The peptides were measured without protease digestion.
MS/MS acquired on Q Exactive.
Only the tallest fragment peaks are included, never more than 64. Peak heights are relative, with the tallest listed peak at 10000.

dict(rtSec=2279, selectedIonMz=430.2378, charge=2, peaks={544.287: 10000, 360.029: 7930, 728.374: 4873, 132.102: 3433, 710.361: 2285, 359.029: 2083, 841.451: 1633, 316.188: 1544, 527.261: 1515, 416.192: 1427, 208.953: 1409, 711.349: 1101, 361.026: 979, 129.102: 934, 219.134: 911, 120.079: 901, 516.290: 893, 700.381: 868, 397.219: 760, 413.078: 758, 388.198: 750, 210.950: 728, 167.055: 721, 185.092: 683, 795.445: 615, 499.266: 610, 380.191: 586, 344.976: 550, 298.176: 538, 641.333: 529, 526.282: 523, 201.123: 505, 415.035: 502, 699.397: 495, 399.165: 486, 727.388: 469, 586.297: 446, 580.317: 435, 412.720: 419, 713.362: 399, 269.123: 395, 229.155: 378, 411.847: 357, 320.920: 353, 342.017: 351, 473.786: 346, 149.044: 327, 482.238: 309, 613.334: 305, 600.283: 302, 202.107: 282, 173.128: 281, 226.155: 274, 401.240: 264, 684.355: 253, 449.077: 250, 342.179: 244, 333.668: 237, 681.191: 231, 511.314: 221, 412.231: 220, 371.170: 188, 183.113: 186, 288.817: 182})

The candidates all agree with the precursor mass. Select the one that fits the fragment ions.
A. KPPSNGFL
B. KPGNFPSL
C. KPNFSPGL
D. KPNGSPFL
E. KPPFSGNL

Option: B; peptide: KPGNFPSL. The b and y ions that match come to 3 for A, 8 for B, 3 for C, 4 for D and 3 for E.

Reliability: 98%
Peak identities: 120.079 = F immonium | 132.102 = y1 | 185.092 = internal PS | 201.123 = y2-H2O | 219.134 = y2 | 226.155 = b2 | 269.123 = internal PGN | 298.176 = y3-H2O | 316.188 = y3 | 380.191 = b4-NH3 | 397.219 = b4 | 416.192 = internal PGNF | 516.290 = a5 | 526.282 = b5-H2O | 527.261 = b5-NH3 | 544.287 = b5 | 641.333 = b6 | 700.381 = a7 | 710.361 = b7-H2O | 711.349 = b7-NH3 | 713.362 = y7-H2O | 728.374 = b7